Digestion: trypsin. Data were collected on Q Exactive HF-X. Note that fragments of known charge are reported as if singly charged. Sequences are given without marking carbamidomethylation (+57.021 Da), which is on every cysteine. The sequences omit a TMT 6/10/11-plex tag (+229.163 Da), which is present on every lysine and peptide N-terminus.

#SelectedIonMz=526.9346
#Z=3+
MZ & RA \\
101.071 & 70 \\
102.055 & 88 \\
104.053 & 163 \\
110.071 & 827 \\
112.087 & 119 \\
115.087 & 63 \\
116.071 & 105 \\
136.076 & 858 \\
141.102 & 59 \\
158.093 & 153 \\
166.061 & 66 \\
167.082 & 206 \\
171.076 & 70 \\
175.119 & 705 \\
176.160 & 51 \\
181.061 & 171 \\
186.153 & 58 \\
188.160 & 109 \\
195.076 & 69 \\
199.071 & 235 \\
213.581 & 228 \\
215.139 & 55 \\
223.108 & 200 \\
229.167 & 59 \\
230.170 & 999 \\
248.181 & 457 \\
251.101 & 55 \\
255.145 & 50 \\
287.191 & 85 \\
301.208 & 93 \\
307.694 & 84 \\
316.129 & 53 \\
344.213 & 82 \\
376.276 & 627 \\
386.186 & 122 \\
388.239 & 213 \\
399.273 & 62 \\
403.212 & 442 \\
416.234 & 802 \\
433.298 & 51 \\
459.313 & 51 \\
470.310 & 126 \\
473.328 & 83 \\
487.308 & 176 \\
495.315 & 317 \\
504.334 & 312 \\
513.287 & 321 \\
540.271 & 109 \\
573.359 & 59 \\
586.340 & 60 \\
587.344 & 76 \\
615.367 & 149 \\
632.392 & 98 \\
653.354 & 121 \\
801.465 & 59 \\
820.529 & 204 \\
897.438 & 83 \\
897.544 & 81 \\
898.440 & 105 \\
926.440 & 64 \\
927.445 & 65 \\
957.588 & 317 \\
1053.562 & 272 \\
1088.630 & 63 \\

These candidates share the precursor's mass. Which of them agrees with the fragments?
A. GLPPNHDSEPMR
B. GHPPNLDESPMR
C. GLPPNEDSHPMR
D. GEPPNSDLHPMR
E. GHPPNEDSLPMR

D
In terms of matched b and y ions, the counts are 3 for A, 3 for B, 4 for C, 8 for D and 3 for E.

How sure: 99%
What each peak is:
230.170,whole tag
110.071,imm H
416.234,b2+
175.119,y1+
403.212,y3+
513.287,b3+
388.239,a2+
104.053,imm M
158.093,y1-NH3+
386.186,y3-NH3+
653.354,y5+
112.087,imm R-NH3
540.271,y4+
898.440,a7+
102.055,imm E
287.191,b1+
927.445,b7+ iso1
926.440,b7+